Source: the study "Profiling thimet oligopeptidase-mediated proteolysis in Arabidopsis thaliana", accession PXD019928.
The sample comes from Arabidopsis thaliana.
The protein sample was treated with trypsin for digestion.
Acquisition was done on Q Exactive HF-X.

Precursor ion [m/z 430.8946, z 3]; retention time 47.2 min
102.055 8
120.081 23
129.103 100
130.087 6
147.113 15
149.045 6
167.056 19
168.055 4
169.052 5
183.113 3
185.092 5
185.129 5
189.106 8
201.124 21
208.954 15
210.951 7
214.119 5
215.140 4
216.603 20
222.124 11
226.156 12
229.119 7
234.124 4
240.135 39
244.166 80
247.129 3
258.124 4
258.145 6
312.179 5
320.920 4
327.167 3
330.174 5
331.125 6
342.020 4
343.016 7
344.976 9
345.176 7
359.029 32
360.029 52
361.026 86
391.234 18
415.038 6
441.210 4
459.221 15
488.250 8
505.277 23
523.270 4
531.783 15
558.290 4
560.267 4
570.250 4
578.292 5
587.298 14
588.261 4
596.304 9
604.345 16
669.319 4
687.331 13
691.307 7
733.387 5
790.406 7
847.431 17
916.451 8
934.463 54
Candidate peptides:
- VEKSGGEVNFPK (secure, 99%)
Mods: none
Elemental formula: C57H91N15O19
Calculated mass: 1289.6616 Da
Precursor mass error: +0.3 ppm
Labelled peaks: y(1) (147.113) | y(2) (244.166) | y(3) (391.234) | y(4) (505.277) | y(5) (604.345) | y(6) (733.387) | y(7) (790.406) | y(8) (847.431) | y(9) (934.463) | y(10)++ (531.783) | y(11)++ (596.304) | b(2) (229.119) | b(6) (558.290) | b(7) (687.331) | y(1)-H2O (129.103) | y(1)-NH3 (130.087) | y(2)-H2O (226.156) | y(4)-NH3 (488.250) | y(9)-H2O (916.451) | y(9)-NH3++ (459.221) | y(10)-NH3++ (523.270) | y(11)-H2O++ (587.298) | b(7)-H2O (669.319) | a(2) (201.124) | int(VN) (214.119) | int(EK-H2O) (240.135) | int(EK) (258.145) | int(EKS-H2O) (327.167) | int(SGGE) (331.125) | int(EKS) (345.176) | immonium E (102.055) | immonium F (120.081)